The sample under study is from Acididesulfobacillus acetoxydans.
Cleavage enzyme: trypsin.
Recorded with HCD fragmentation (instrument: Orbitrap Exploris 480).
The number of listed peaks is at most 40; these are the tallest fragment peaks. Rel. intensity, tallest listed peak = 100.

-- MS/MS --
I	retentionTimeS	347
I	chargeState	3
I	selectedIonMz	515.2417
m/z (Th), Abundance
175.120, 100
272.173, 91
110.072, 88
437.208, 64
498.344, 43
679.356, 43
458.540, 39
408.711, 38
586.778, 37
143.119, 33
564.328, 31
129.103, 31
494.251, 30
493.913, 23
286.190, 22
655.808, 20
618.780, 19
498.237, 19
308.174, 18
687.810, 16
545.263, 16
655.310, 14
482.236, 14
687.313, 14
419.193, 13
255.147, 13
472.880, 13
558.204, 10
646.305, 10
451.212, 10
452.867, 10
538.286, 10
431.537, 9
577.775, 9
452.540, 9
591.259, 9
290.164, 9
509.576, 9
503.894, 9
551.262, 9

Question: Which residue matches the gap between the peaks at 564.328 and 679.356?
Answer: It works out to 115.028, which fits aspartate (D) (residue mass 115.027).

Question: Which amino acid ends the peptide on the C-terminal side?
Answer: The residue is lysine (K).

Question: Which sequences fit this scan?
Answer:
1. GLHM(ox)ASDHDFNRK - almost certain

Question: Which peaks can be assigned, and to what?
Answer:
- y4, 564.328
- y5, 679.356
- y6++, 408.711
- y9++, 545.263
- y10++, 618.780
- y11++, 687.313
- y11+++, 458.540
- b3, 308.174
- y1-H2O, 129.103
- y2-NH3, 286.190
- y10-CH4SO++, 586.778
- y11-CH4SO++, 655.310
- b3-H2O, 290.164
- a2, 143.119
- precursor-CH4SO+++, 493.913
- precursor-NH3+++, 509.576
- imm H, 110.072
- precursor-CH4SO+++ M+1, 494.251
- y11-CH4SO++ M+1, 655.808
- y11++ M+1, 687.810